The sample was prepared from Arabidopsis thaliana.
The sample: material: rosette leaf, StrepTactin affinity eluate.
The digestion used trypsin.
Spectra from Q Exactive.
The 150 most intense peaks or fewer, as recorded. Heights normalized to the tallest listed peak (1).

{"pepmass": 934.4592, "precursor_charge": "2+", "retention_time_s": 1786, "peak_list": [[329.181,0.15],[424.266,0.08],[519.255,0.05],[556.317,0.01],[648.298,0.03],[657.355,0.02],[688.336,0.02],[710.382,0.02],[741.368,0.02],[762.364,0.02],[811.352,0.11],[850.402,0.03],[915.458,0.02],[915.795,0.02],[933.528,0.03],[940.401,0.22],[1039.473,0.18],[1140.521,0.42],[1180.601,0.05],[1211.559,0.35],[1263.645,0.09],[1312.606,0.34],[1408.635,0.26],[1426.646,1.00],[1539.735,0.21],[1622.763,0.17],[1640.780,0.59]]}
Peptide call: (cam)-GITINTATVEYETENR
Match probability: 0.70
Annotated peaks:
  329.181 b3
  519.255 y4
  556.317 b5
  648.298 y5
  657.355 b6
  710.382 b7-H2O
  811.352 y6
  940.401 y7
  1039.473 y8
  1140.521 y9
  1211.559 y10
  1312.606 y11
  1408.635 y12-H2O
  1426.646 y12
  1539.735 y13
  1622.763 y14-H2O
  1640.780 y14